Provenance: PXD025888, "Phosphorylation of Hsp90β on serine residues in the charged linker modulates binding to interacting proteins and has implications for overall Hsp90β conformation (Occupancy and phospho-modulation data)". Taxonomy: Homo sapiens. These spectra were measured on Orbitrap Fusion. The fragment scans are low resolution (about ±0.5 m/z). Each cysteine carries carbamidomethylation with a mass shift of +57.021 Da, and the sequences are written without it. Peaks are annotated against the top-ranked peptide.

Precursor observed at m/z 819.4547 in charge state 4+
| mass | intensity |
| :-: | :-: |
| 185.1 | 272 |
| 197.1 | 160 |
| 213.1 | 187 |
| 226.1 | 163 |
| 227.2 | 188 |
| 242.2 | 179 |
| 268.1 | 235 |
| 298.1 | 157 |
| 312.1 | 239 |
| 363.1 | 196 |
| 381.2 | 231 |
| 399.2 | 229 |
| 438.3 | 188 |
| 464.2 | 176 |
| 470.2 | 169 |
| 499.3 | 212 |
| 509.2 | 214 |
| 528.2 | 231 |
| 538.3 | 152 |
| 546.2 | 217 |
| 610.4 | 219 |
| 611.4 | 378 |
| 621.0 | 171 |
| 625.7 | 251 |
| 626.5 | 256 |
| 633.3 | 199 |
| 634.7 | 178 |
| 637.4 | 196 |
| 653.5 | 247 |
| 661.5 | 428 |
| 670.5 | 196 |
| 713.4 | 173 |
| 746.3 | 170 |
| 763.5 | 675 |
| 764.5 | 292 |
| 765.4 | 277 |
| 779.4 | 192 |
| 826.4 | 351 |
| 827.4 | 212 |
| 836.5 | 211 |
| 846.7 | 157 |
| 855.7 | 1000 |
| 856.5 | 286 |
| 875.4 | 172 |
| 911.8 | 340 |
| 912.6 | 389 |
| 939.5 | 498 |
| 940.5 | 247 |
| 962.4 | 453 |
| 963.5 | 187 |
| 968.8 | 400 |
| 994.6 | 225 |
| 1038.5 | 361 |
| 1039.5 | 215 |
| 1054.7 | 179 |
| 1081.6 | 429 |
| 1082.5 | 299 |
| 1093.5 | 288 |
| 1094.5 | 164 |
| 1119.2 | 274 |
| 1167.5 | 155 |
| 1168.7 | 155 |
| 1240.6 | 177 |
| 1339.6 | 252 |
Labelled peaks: 268.1 [y2], 381.2 [y3], 438.3 [y4], 464.2 [b4], 470.2 [b8^2], 509.2 [y15^3], 611.4 [b5], 634.7 [b11^2], 637.4 [y6], 653.5 [y13^2], 670.5 [b12^2], 763.5 [y15^2], 765.4 [y7], 826.4 [b7], 827.4 [b7 M+1], 836.5 [y8], 855.7 [y17^2], 875.4 [b16^2], 911.8 [y18^2], 939.5 [b8], 940.5 [b8 M+1], 968.8 [y19^2], 994.6 [y10], 1038.5 [b9], 1039.5 [b9 M+1], 1054.7 [y21^2], 1081.6 [y11], 1082.5 [y11 M+1], 1119.2 [y22^2], 1167.5 [b10], 1339.6 [b12]
Plausible peptides:
- K[+8.0142]DVLFSQLVETALLALGYSHSSAAQAQGIIK[+8.0142] (99%)
PTMs: a heavy SILAC label on K1 and a heavy SILAC label on K31
Molecular formula: C135[13C]12H240N34[15N]4O45
Calculated monoisotopic mass: 3273.7944 Da
Mass error: -1.4 ppm
Explained intensity: 55%